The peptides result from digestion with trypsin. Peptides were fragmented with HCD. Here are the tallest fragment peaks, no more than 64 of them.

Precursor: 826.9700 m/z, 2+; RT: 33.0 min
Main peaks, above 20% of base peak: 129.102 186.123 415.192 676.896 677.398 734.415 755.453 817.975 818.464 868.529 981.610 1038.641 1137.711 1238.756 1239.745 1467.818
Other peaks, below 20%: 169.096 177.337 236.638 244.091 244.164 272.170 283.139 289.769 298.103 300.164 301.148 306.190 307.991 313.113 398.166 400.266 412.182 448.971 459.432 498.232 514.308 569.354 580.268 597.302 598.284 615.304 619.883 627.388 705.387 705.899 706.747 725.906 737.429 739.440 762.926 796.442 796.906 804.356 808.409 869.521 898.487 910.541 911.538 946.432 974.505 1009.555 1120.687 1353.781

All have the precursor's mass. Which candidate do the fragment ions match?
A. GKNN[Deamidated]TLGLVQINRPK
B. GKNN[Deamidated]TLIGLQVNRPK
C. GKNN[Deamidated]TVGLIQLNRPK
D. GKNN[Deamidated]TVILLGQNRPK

Chosen: C (GKNN[Deamidated]TVGLIQLNRPK).

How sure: secure
Interpreted peaks: 129.10 -> y1-H2O+; 169.10 -> b2-NH3+; 186.12 -> b2+; 244.16 -> y2+; 272.17 -> a3+; 283.14 -> b3-NH3+; 300.16 -> b3+; 398.17 -> b4-NH3+; 400.27 -> y3+; 415.19 -> b4+; 498.23 -> b5-H2O+; 514.31 -> y4+; 569.35 -> y10++; 597.30 -> b6-H2O+; 598.28 -> b6-NH3+; 615.30 -> b6+; 619.88 -> y11++; 627.39 -> y5+; 677.40 -> y12++; 705.39 -> b13++; 725.91 -> y13-NH3++; 734.42 -> y13++; 755.45 -> y6+; 817.98 -> prec-H2O++; 818.46 -> prec-NH3++; 868.53 -> y7+; 898.49 -> b9+; 981.61 -> y8+; 1038.64 -> y9+; 1120.69 -> y10-NH3+; 1137.71 -> y10+; 1238.76 -> y11+; 1353.78 -> y12+; 1467.82 -> y13+